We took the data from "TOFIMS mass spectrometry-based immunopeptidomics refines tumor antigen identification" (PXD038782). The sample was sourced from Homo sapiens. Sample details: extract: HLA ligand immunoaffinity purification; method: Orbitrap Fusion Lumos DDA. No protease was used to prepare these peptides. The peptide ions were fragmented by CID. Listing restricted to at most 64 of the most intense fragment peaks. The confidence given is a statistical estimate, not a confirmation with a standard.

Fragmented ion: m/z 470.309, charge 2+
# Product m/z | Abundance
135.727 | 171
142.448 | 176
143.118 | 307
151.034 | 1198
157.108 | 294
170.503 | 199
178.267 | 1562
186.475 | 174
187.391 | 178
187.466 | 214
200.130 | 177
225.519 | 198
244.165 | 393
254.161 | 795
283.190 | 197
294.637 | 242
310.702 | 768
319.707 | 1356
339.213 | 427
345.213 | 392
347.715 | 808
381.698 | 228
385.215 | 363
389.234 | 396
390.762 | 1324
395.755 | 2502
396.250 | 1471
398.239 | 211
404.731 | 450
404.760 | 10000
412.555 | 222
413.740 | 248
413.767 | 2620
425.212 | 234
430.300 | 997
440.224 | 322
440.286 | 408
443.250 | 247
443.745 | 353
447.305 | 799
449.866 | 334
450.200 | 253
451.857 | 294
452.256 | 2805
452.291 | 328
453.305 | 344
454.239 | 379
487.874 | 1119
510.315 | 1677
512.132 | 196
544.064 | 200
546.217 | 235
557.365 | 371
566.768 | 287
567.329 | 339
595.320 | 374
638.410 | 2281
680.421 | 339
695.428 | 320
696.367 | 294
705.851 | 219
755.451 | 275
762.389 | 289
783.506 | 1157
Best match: RPGAKKGIL (90%) / RPKQKVAL (5%)
Another sequence also explains some of the peaks.
Modifications: none
Chemical formula: C42H78N14O10
Calculated monoisotopic mass: 938.6025 Da
Share of listed intensity explained: 50%
Taxon: Homo sapiens
Observed mass: 938.603 Da
Order taken from the database: G3-K5
Annotated peaks for the first candidate: 254.161 [b2], 283.190 [a3], 310.702 [b6-H2O++], 319.707 [b6++], 339.213 [b7-H2O++], 395.755 [b8-H2O++], 396.250 [b8-NH3++], 404.760 [b8++], 430.300 [y4], 510.315 [b5], 638.410 [b6], 695.428 [b7], 783.506 [y8]